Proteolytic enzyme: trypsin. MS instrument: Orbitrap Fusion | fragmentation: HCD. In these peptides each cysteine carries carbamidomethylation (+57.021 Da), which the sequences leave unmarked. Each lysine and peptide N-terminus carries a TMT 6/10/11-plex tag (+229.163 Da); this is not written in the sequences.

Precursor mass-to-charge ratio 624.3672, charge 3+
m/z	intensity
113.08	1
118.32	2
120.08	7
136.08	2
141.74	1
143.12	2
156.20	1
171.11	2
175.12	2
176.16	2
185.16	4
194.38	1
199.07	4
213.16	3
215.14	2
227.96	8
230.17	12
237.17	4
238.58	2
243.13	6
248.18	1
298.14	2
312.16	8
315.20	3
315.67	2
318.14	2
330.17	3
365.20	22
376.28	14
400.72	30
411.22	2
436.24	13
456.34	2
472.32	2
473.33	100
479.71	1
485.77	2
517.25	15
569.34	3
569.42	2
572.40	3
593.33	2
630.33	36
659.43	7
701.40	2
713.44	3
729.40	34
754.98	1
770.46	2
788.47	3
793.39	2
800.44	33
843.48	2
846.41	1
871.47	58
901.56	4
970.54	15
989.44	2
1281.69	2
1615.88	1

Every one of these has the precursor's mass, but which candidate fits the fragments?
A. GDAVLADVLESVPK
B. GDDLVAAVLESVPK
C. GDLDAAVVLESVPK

Answer: B
b and y ion matches: 9 for A, 13 for B and 10 for C.

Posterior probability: 0.99
Assignments: internal VA-CO 143.12 | internal VA 171.11 | internal LV-CO 185.16 | internal LV 213.16 | internal LE-CO 215.14 | intact tag 230.17 | y2++ 237.17 | internal LE 243.13 | internal LES-H2O 312.16 | internal LES 330.17 | y1+ 376.28 | y2+ 473.33 | b3+ 517.25 | y3+ 572.40 | b4+ 630.33 | y4+ 659.43 | a5+ 701.40 | b5+ 729.40 | y5-H2O+ 770.46 | y5+ 788.47 | b6+ 800.44 | a7+ 843.48 | b7+ 871.47 | y6+ 901.56 | b8+ 970.54 | b11-H2O+ 1281.69